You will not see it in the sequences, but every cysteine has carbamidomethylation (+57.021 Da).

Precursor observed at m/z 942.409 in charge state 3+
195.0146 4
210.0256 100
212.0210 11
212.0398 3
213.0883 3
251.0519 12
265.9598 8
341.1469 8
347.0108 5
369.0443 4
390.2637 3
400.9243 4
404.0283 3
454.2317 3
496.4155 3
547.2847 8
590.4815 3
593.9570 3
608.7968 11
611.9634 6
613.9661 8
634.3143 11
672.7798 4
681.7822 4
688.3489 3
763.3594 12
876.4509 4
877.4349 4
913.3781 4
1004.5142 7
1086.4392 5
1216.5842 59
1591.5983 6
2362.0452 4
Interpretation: not identified
Neutral mass: 2824.205 Da

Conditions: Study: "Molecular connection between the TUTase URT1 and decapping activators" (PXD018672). Species of origin: Arabidopsis thaliana. Anti-myc or anti-GFP magnetic bead IP from flower extracts, formaldehyde crosslinking in some; trypsin digestion; nanoLC-MS/MS on Q Exactive+ or TripleTOF 5600; spectral count quantification.